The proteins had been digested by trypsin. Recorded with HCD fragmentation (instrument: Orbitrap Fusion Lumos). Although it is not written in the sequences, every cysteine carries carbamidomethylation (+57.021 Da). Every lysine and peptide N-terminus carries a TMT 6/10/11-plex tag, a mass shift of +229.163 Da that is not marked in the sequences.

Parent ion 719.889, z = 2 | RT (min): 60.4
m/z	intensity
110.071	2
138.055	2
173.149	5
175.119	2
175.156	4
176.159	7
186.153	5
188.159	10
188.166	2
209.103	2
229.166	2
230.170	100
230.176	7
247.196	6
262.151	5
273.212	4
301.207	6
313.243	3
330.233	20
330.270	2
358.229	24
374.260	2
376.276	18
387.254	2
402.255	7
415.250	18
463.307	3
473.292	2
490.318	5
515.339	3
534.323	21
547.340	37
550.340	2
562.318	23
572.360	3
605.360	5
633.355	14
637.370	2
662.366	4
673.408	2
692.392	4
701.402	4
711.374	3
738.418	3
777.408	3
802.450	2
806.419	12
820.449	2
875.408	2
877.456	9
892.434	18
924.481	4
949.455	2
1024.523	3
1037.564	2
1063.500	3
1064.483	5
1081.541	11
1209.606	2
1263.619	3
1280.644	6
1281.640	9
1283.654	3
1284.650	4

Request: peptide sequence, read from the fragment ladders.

The precursor at m/z 719.889 with charge 2+ has a neutral mass of 1437.763 Da.

We read the y series from the C-terminus, starting from water plus a proton (19.018):
y1 376.276: +357.258 = K(+229.16)
y2 490.318: +114.042 = N
y3 547.340: +57.022 = G
y4 662.366: +115.026 = D
y6 806.419: +144.053 = a gap (could be G + S, in either order)
y7 877.456: +71.037 = A
y8 1024.523: +147.067 = F
y9 1081.541: +57.018 = G
From the final y ion to the full peptide (MH+): 357.23 = Q with the terminal +229.16

b ladder, starting at 1.007 for a proton, read from the N-terminus:
b1 358.229: +357.222 = Q with the terminal +229.16
b2 415.250: +57.021 = G
b3 562.318: +147.068 = F
b4 633.355: +71.037 = A
b6 777.408: +144.053 = a gap (could be G + S, in either order)
b7 892.434: +115.026 = D
b8 949.455: +57.021 = G
b9 1063.500: +114.045 = N
Subtracting water and the last b ion from MH+: 357.26 = K(+229.16)

What the steps support is QGFA(144.053 Da)DGNK; they leave the rest open.

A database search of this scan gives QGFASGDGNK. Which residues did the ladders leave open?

SG accounts for the 144.053 gap (calc. 144.053).
Whole peptide: calculated 1437.762 Da, measured 1437.763.

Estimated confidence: very high, 99%
Assignments:
230.170 → cleaved tag
330.233 → a1
358.229 → b1
376.276 → y1
387.254 → a2
415.250 → b2
473.292 → y2-NH3
490.318 → y2
534.323 → a3
547.340 → y3
562.318 → b3
605.360 → a4
633.355 → b4
662.366 → y4
711.374 → prec-NH3^2
777.408 → b6
806.419 → y6
875.408 → b7-NH3
877.456 → y7
892.434 → b7
949.455 → b8
1024.523 → y8
1063.500 → b9
1081.541 → y9